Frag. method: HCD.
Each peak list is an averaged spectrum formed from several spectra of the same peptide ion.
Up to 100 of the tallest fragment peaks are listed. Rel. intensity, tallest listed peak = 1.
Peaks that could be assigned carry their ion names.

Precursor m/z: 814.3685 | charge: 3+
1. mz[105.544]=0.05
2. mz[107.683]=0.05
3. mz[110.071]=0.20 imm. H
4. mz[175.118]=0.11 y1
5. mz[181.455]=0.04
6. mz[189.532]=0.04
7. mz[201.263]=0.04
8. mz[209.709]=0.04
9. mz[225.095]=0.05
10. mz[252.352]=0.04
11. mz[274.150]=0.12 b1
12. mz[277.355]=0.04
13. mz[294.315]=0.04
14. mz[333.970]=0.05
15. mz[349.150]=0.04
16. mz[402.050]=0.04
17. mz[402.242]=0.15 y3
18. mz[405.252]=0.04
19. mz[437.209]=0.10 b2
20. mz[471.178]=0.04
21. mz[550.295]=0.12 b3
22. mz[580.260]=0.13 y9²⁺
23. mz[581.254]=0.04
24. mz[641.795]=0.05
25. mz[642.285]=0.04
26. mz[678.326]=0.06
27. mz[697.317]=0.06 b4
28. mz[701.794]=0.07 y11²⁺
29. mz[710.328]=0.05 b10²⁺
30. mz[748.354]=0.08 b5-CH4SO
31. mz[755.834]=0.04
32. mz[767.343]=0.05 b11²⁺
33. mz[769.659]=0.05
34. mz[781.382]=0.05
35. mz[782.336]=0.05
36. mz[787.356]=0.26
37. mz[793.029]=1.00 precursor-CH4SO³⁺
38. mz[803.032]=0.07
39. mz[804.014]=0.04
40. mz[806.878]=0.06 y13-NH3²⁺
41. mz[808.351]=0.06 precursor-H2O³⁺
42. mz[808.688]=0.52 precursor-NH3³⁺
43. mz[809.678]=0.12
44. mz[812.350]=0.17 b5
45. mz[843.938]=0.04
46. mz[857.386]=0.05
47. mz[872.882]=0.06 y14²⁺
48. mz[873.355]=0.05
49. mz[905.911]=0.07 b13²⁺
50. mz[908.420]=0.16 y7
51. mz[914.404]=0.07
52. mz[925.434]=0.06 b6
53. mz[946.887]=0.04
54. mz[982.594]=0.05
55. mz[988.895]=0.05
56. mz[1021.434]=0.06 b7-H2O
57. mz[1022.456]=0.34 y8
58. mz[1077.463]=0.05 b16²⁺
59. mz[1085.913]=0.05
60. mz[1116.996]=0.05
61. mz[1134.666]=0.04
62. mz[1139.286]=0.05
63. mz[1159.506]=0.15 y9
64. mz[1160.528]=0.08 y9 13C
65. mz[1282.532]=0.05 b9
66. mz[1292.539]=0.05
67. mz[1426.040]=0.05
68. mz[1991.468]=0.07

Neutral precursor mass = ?
Neutral mass = 3 × (m/z − 1.00728) = 2440.084 Da.

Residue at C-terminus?
It is arginine (R).

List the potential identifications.
(+144.10)-EYLM(+15.99)DINNEHNNYNDNIR
Estimated probability: 99%
Alternatives: none close

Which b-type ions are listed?
b1, b2, b3, b4, b5, b6, b9, b10, b11, b13 and b16.

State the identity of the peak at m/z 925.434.
Peak at m/z 925.434, assigned b6: the first 6 residues (EYLMDI), charge 1+.

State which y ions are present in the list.
y1, y3, y7, y8, y9, y11 and y14.